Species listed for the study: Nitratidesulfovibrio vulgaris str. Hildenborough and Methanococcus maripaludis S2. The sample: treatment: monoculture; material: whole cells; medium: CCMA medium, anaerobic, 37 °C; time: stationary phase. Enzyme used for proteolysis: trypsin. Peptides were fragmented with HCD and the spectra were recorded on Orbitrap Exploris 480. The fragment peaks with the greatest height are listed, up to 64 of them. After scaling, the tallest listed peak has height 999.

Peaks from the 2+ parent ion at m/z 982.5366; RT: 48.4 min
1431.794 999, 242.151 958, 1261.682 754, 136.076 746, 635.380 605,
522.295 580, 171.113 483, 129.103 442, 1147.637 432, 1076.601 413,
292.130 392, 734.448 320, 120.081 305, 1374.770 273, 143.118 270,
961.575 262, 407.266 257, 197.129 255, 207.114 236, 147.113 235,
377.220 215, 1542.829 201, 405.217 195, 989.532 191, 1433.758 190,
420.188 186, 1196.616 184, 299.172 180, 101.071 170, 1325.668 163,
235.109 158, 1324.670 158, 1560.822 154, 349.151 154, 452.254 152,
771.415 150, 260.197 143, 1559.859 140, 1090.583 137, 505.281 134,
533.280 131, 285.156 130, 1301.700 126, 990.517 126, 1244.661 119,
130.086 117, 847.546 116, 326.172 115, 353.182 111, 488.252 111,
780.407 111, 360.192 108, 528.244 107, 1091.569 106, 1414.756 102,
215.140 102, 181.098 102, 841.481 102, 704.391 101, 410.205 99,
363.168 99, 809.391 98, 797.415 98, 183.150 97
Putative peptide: GLAYQGLNADNLVIDFIK
Estimated probability: 99%
Mods: none; Intensity explained: 77%; Cleavages seen: 15 of 17; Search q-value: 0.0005; Source protein: Methyl-coenzyme M reductase subunit beta (mcrB, Q6LWZ9); Neutral mass: 1963.059 Da
Explained peaks: 101.071 = imm. Q, 120.081 = imm. F, 129.103 = y1-H2O, 130.086 = y1-NH3, 136.076 = imm. Y, 143.118 = a2, 147.113 = y1, 171.113 = b2, 207.114 = internal AY-CO, 235.109 = internal AY, 242.151 = b3, 260.197 = y2, 285.156 = internal GLN, 292.130 = internal YQ, 299.172 = internal QGL, 349.151 = internal YQG, 363.168 = internal AYQ, 377.220 = a4, 405.217 = b4, 407.266 = y3, 420.188 = internal AYQG, 505.281 = a5, 522.295 = y4, 533.280 = b5, 635.380 = y5, 734.448 = y6, 771.415 = y14-H2O 2+, 961.575 = y8, 1076.601 = y9, 1147.637 = y10, 1244.661 = y11-NH3, 1261.682 = y11, 1374.770 = y12, 1414.756 = y13-NH3, 1431.794 = y13, 1542.829 = y14-NH3, 1559.859 = y14